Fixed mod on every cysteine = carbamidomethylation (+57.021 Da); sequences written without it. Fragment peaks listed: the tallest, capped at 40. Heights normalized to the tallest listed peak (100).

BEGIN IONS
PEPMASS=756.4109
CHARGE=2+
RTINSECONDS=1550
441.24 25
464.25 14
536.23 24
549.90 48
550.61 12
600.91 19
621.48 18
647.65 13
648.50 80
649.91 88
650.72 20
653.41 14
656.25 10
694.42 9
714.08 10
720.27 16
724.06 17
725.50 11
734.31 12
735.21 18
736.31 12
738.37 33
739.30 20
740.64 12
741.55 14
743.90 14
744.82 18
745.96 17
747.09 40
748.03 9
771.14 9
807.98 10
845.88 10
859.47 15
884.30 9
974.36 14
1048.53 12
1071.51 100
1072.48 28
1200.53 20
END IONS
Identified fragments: b4 at 441.24; y4 at 464.25; y11^2+ at 536.23; y12^2+ at 600.91; b6 at 653.41; precursor-18^2+ at 747.09; y9 at 859.47; y10 at 974.36; b11 at 1048.53; y11 at 1071.51; y11 13C at 1072.48; y12 at 1200.53
Call: VLVEPDPAAGVAVM(ox)K
Estimated probability: 90%
Competing matches: n/a
Mods: oxidation on M14; Calculated monoisotopic mass: 1510.8065 Da; Error: +0.5 ppm; Bond coverage: 5 of 14; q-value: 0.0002; Precursor neutral mass: 1510.807 Da

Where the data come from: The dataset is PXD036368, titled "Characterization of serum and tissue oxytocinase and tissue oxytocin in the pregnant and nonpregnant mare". Sample species: Equus caballus. Enzyme: trypsin. Mass spectrometer: Orbitrap Fusion. Expect fragment mass errors of up to 0.5 m/z.